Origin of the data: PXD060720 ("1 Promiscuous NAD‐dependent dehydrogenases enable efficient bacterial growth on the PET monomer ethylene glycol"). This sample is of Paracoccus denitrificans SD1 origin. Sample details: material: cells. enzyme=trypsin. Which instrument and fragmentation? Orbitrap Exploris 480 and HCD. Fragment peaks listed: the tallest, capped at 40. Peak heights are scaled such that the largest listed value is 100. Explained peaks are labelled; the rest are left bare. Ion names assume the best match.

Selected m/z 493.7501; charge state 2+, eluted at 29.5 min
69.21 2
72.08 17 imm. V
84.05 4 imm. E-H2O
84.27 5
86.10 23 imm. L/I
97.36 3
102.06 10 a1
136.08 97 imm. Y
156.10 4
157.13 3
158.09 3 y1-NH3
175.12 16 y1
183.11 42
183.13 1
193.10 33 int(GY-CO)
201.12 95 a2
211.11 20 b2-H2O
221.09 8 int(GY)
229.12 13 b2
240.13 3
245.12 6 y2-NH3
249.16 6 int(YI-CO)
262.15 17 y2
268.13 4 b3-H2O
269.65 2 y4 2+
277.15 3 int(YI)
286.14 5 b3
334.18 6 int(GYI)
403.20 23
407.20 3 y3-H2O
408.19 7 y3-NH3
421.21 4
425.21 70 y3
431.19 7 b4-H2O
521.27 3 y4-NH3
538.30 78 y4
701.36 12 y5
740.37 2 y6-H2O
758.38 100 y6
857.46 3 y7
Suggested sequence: EVGYIYSR
Conf.: secure, 99%
Other possibilities: none close
PTMs: none
Formula: C45H67N11O14
Theoretical neutral mass: 985.4869 Da
Matched intensity: 88%
Organism: Paracoccus denitrificans
Order not shown by the fragments: none